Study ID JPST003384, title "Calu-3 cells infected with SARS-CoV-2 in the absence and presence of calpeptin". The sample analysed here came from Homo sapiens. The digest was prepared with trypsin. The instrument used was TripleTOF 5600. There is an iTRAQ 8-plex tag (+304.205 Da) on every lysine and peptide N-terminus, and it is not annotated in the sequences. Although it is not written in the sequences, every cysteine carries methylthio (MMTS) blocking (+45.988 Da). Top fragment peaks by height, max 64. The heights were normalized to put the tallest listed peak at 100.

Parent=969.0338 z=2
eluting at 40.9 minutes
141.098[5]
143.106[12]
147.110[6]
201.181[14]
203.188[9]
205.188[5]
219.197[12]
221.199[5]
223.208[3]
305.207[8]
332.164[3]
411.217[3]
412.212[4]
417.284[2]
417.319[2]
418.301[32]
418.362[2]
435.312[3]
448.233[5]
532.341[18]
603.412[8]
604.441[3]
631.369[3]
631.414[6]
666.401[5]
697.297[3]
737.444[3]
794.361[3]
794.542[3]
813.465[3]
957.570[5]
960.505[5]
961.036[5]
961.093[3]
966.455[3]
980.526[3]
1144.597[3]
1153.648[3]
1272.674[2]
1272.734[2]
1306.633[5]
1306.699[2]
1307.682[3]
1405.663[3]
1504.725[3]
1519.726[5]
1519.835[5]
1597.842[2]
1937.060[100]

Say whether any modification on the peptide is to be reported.
No, nothing to report.

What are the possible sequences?
INVYYNEATGGK, probability 99%

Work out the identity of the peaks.
418.301: b(1)+; 532.341: b(2)+; 603.412: a(3)+; 631.414: b(3)+; 666.401: y(4)+; 737.444: y(5)+; 960.505: parent-NH3++; 980.526: y(7)+; 1306.633: y(9)+; 1937.060: parent+